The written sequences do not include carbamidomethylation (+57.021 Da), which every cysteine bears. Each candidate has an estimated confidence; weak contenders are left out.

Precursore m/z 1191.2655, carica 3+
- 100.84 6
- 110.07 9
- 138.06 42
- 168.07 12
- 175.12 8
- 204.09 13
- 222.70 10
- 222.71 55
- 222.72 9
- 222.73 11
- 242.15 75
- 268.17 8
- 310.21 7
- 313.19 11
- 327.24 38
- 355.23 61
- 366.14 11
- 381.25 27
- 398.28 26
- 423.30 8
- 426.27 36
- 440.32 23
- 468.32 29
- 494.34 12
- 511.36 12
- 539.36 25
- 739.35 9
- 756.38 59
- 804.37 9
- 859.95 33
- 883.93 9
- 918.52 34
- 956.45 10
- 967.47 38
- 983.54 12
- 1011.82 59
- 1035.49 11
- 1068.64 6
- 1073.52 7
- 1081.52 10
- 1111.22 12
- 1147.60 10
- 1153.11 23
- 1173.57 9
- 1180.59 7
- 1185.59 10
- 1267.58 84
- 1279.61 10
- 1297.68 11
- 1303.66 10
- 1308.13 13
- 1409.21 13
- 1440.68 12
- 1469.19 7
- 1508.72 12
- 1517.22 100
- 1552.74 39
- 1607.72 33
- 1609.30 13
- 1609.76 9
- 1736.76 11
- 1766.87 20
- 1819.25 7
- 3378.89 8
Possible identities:
1. AGLLLAPGHQGPQRPVKDEPQDGENPNPPNWSR [very likely]
PTMs: none
Chemical formula: C155H239N49O49
Precursor error: +0.9 ppm
Explained intensity: 56%
Protein match: Nitric oxide-associated protein 1 (NOA1, Q8NC60)
Protein positions: 275-307
Taxon: Homo sapiens
Observed mass: 3570.775 Da
Order not fixed by the main ion series: A1-L3, P7-D18, P20-D22, G23-E24, P26-N27, P28-S32
Ion assignments:
m/z 1517.22: y27²⁺
m/z 1267.58: y11
m/z 242.15: b3
m/z 355.23: b4
m/z 756.38: y6
m/z 1552.74: y28²⁺
m/z 327.24: a4
m/z 967.47: y8
m/z 918.52: b18²⁺
m/z 1607.72: y14
m/z 468.32: b5
m/z 539.36: b6
m/z 440.32: a5
m/z 1153.11: b22²⁺
m/z 1609.30: y29²⁺
m/z 511.36: a6
m/z 1508.72: y27-NH3²⁺
m/z 1736.76: y15
m/z 1081.52: y9
m/z 1185.59: p-NH3³⁺
m/z 804.37: y14²⁺
m/z 739.35: y6-NH3
m/z 110.07: immonium H
m/z 175.12: y1

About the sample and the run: In terms of species, the sample is from Homo sapiens. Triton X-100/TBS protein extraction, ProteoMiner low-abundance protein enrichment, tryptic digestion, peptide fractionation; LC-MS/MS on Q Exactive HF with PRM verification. Cleaved with trypsin. The peptide ions were fragmented by HCD.